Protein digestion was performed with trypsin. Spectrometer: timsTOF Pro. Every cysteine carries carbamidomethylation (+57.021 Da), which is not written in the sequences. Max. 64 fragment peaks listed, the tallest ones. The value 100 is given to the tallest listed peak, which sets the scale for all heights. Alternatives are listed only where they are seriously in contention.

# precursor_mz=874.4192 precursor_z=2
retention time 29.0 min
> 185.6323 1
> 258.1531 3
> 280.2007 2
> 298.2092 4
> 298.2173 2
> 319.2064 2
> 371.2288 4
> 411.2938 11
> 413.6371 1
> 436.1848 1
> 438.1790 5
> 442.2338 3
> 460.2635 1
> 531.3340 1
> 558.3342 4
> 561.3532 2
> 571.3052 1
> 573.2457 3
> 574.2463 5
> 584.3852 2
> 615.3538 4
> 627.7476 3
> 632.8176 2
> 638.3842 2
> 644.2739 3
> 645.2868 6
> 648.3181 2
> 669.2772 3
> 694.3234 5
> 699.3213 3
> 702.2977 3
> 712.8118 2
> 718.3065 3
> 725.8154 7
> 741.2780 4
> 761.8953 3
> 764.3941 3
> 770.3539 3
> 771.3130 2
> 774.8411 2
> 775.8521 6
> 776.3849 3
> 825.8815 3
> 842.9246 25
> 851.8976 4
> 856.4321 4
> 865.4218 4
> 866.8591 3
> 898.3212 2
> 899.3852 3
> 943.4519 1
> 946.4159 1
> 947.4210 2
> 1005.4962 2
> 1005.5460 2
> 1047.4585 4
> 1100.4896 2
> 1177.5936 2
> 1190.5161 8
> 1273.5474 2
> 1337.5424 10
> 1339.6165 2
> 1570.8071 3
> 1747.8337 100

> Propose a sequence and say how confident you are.
#1 VVVLM[+15.9949]GSTSDVAHCEK (prob. 99%)

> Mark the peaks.
b3-H2O = 280.2007 | b3 = 298.2092 | b4 = 411.2938 | y3 = 436.1848 | b5 = 558.3342 | y4 = 573.2457 | b6 = 615.3538 | b7-CH4SO = 638.3842 | y5 = 644.2739 | y12(2+) = 669.2772 | y13(2+) = 725.8154 | precursor-H2O(2+) = 865.4218 | b10 = 1005.4962 | y11 = 1190.5161 | y12-CH4SO = 1273.5474 | y12 = 1337.5424 | precursor = 1747.8337